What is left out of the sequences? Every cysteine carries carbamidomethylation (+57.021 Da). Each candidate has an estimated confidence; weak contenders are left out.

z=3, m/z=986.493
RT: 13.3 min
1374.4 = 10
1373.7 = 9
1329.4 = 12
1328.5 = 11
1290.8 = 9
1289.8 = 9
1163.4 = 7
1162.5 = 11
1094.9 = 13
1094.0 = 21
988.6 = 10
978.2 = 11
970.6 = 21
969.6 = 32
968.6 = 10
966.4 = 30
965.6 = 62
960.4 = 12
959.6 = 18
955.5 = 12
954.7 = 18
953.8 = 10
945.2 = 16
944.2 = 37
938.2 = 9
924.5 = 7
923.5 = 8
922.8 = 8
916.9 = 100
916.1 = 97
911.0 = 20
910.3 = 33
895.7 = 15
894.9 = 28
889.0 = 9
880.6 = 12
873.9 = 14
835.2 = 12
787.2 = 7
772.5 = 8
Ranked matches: {"VLPGMHHPIQM(+15.99)KPADSEKNNAVEDRK": 0.90}
Calculated mass: 2956.4647 Da; Cleavages seen: 8 of 25; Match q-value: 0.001
Labelled peaks: 1289.8: y11, 787.2: y14²⁺, 988.6: y17²⁺, 1094.0: y19²⁺, 1162.5: y20²⁺, 1373.7: y24²⁺, 916.1: y24³⁺, 953.8: y25³⁺, 772.5: b7, 835.2: b15²⁺, 1328.5: b24²⁺, 1290.8: y11+i

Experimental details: The material is from Homo sapiens. GFP-trap immunoprecipitation of GFP-CELF1, SDS-PAGE gel excision (50-120 kDa), trypsin or chymotrypsin digestion; nano-LC C18 45 min gradient, Orbitrap Fusion Lumos DDA top 30, CID ion trap MS/MS; Mascot search with phospho and GlyGly modifications. Digestion: trypsin. Fragment spectra were generated by CID and measured on Orbitrap Fusion Lumos. MS2 resolution: low (0.5 m/z tolerance).